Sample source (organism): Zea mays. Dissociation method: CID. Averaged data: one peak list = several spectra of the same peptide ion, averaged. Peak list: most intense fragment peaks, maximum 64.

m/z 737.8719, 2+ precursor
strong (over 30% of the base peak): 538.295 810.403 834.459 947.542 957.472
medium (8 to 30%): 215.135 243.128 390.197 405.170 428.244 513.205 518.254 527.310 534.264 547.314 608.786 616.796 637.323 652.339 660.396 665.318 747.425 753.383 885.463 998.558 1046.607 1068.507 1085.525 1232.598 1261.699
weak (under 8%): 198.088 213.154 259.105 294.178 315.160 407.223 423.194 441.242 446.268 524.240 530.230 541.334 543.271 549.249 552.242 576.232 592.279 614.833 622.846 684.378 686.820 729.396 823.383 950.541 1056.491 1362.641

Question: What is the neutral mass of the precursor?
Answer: Subtract 1.00728 from the m/z and multiply the result by 2: 1473.729 Da.

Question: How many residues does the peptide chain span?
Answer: It contains 12 residues.

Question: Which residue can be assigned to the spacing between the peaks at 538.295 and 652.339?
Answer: Difference 114.044, in line with asparagine (N) (residue mass 114.043).

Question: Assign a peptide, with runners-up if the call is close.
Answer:
  LEFQFGTNPFFK (confidence 0.99)

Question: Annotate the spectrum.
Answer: 957.472 y8, 810.403 y7, 538.295 y4, 1085.525 y9, 1232.598 y10, 616.796 y10++, 243.128 b2, 518.254 b4, 1068.507 y9-NH3, 753.383 y6, 215.135 a2, 405.170 EFQ internal, 652.339 y5, 390.197 b3, 637.323 a5, 665.318 b5, 534.264 y9-H2O++, 441.242 y3, 543.271 y9++, 823.383 b7, 294.178 y2, 552.242 EFQF internal, 423.194 FQF internal